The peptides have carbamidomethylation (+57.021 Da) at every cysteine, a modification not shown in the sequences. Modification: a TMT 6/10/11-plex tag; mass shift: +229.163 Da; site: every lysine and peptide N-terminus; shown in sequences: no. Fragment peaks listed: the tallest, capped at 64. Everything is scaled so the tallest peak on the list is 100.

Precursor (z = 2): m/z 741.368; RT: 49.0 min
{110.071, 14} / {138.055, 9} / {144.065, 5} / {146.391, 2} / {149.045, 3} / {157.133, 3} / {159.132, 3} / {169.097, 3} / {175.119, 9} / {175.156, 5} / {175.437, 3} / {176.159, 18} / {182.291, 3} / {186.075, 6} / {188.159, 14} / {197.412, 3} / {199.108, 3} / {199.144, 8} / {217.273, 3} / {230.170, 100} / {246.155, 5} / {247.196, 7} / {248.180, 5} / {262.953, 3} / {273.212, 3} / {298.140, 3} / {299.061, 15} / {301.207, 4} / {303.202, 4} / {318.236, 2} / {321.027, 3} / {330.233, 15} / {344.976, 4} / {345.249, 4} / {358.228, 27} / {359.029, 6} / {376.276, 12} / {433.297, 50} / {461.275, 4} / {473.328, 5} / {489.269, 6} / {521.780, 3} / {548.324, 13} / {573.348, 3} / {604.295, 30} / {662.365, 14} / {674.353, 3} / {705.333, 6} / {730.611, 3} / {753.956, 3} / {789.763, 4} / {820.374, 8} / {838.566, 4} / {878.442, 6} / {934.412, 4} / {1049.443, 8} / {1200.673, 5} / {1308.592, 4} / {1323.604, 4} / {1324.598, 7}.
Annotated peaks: {"230.170": "cleaved tag", "330.233": "a1", "358.228": "b1", "376.276": "y1", "433.297": "y2", "461.275": "a2", "489.269": "b2", "548.324": "y3", "604.295": "b3", "662.365": "y4", "820.374": "b5", "878.442": "y6", "934.412": "b6", "1049.443": "b7"}
Best match: QMDTN[+0.9840]NDGK
Chance of being right: 0.98
Modified residues: deamidation on N5 | Elemental formula: C54[13C]8H102N14[15N]2O23S | Calculated monoisotopic mass: 1480.7234 Da | Backbone bonds with an ion: 7 of 8 | Order not fixed by the main ion series: T4-N5

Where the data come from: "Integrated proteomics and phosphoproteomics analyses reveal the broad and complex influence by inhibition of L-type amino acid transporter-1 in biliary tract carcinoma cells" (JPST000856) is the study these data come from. Organism of origin: Homo sapiens. Sample conditions: strain: KKU-100; material: biliary tract cancer cells; extract: whole proteome. Protein digestion was performed with trypsin. The peptides were measured on Q Exactive.